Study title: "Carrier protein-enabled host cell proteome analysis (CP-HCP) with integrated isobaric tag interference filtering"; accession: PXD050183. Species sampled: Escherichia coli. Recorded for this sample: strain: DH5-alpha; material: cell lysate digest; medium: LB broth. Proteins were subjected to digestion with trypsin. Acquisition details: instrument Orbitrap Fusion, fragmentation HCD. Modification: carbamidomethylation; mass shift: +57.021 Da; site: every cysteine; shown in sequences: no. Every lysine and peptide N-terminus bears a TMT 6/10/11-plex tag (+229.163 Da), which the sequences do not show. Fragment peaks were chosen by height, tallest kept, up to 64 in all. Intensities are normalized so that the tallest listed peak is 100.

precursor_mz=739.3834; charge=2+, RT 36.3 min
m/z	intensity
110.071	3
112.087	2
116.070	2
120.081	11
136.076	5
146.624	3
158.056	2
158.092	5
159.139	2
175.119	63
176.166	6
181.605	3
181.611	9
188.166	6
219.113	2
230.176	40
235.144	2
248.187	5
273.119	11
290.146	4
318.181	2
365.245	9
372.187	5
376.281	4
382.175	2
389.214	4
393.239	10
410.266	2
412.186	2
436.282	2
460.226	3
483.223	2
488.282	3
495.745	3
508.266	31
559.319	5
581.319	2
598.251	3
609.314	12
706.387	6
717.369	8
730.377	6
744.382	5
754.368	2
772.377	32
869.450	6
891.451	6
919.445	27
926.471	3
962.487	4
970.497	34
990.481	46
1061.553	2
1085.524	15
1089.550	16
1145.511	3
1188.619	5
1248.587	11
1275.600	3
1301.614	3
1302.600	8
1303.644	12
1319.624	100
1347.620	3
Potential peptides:
* YDTYFAVVDR - 99%
Modifications: only the fixed ones; Monoisotopic mass: 1476.7452 Da; Matched intensity: 63%; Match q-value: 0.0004; Protein's organism: Escherichia coli; Observed mass: 1476.752 Da; Stretches of unproven order: none
Assigned peaks: 175.119: y1 +R; 290.146: y2 +D; 389.214: y3 +V; 488.282: y4 +V; 559.319: y5 +A; 706.387: y6 +F; 869.450: y7 +Y; 970.497: y8 +T; 1085.524: y9 +D; 393.239: b1 +Y; 508.266: b2 +D; 609.314: b3 +T; 772.377: b4 +Y; 919.445: b5 +F; 990.481: b6 +A; 1089.550: b7 +V; 1188.619: b8 +V; 1303.644: b9 +D; 158.092: y1-17; 273.119: y2-17; 372.187: y3-17; 754.368: b4-18; 365.245: a1; 581.319: a3; 744.382: a4; 891.451: a5; 962.487: a6; 1061.553: a7; 730.377: precursor-18^2; 219.113: internal FA; 318.181: internal FAV; 382.175: internal YFA; 412.186: internal TYF; 483.223: internal TYFA; 112.087: imm R-17; 120.081: imm F; 136.076: imm Y